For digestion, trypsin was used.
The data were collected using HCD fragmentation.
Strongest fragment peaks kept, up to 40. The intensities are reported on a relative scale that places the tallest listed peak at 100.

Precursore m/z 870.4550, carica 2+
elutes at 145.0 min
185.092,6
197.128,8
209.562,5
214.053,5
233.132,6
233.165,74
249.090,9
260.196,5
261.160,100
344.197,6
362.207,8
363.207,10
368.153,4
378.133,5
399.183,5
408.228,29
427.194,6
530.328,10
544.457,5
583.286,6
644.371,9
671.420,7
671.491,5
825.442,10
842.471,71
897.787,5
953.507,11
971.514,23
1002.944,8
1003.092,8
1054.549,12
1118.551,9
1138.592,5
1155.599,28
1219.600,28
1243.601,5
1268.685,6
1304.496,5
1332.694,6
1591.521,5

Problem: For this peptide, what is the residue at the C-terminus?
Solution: Lysine (K).

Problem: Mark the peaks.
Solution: y_2 +LK = 260.20, y_5 +NGV = 530.33, y_6 +N = 644.37, y_8 +PT = 842.47, y_9 +E = 971.51, y_10 +M(+15.99) = 1118.55, y_11 +T = 1219.60, b_2 +FL = 261.16, b_3 +F = 408.23, y_8-17 = 825.44, y_9-18 = 953.51, y_10-64 = 1054.55, y_11-64 = 1155.60, y_12-64 = 1268.69, a_2 = 233.17, internal TM(+15.99) = 249.09, internal FIT-18 = 344.20, internal FIT = 362.21, internal TM(+15.99)E = 378.13, internal PTNN = 427.19, internal PTNNGV = 583.29

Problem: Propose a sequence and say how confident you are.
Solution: FLFITM(+15.99)EPTNNGVLK [confident]

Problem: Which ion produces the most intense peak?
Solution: m/z 261.160 is labelled b_2, which refers to the first 2 residues (FL), charge 1+.